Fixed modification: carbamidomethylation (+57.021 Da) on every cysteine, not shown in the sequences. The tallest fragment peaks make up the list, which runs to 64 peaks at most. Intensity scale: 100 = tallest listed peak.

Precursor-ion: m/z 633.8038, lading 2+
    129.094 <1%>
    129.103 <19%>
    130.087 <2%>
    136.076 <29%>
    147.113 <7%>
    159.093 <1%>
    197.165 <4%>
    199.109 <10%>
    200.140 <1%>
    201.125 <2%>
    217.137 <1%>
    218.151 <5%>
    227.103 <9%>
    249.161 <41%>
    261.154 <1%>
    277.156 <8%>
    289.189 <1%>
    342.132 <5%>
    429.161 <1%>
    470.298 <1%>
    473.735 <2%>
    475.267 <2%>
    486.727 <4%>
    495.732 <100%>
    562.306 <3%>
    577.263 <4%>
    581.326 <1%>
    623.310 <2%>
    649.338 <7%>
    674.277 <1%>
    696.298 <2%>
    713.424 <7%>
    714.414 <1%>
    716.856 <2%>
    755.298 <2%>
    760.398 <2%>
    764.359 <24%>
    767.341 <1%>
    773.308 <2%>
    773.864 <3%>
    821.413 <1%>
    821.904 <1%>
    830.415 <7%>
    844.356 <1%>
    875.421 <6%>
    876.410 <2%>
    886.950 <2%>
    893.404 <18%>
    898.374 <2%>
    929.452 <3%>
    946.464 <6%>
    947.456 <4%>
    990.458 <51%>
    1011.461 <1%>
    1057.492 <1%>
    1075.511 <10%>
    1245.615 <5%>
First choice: LYPEDSSWAAK (confident, 99%)
Explained intensity: 80%
Backbone bonds with an ion: 10 of 10
Protein's organism: Homo sapiens
Neutral mass: 1265.593 Da
Residues whose order the peaks leave open: none
Peak annotations: y1-H2O = 129.103; y1-NH3 = 130.087; Y immonium = 136.076; y1 = 147.113; W immonium = 159.093; internal PE-CO = 199.109; y2-H2O = 200.140; y2-NH3 = 201.125; y2 = 218.151; internal PE = 227.103; a2 = 249.161; b2 = 277.156; y3 = 289.189; internal PED = 342.132; internal PEDS = 429.161; y4 = 475.267; y9-H2O²⁺ = 486.727; y9²⁺ = 495.732; y5 = 562.306; y10²⁺ = 577.263; y6 = 649.338; y7 = 764.359; y8 = 893.404; y9 = 990.458

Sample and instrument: Material from Homo sapiens was analysed. The fragmentation method was HCD.